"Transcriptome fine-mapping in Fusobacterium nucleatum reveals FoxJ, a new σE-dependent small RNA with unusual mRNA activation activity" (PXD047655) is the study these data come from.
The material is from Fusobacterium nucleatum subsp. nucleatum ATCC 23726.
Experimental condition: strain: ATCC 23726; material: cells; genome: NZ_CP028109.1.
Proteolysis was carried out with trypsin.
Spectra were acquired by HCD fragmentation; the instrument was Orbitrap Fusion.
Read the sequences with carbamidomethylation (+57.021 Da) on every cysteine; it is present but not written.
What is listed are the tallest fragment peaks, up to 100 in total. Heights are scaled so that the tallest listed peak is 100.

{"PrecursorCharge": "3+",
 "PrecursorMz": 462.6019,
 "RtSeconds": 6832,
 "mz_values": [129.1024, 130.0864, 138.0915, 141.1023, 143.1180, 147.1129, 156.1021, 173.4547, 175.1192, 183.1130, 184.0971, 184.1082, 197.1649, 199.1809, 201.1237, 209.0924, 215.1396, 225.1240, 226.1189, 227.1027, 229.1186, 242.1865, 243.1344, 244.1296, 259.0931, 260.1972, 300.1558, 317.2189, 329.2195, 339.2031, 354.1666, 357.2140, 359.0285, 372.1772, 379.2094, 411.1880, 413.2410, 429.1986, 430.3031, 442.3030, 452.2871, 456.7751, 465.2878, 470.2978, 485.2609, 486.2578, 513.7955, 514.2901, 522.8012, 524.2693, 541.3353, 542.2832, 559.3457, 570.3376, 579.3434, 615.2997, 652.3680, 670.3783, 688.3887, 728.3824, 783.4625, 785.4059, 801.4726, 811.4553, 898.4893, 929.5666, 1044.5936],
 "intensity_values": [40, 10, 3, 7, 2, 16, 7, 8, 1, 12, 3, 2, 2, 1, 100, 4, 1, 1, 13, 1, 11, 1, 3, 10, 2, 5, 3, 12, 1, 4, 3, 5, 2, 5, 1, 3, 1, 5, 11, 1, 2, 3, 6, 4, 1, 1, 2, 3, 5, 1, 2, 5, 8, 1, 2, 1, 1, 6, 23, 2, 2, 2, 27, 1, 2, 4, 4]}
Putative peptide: DLLDKIEELGIK, firm
Formula: C62H108N14O21; Error: +1.8 ppm; Explained intensity: 78%; Backbone bonds with an ion: 10 of 11; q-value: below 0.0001; Taxon: Fusobacterium nucleatum
Ion assignments:
a2 201.1237
y1-H2O 129.1024
y7 801.4726
y6 688.3887
y1 147.1129
y3 317.2189
b2 229.1186
y4 430.3031
internal-DK 244.1296
y1-NH3 130.0864
y5 559.3457
y8++ 465.2878
y6-H2O 670.3783
internal-IEE 372.1772
internal-LDK 357.2140
y2 260.1972
y9++ 522.8012
internal-EELG 429.1986
y8 929.5666
y9 1044.5936
internal-LLDK 470.2978
y9-NH3++ 514.2901
internal-IE 243.1344
internal-IEE-H2O 354.1666
y8-NH3++ 456.7751
internal-ELG 300.1558
y5-H2O 541.3353
y7-H2O 783.4625
internal-EE 259.0931
y9-H2O++ 513.7955
y10++ 579.3434
y2-H2O 242.1865
internal-ELGI 413.2410
internal-DKIE 486.2578
internal-IE-CO 215.1396
internal-IE-H2O 225.1240
internal-IEEL 485.2609
y10-H2O++ 570.3376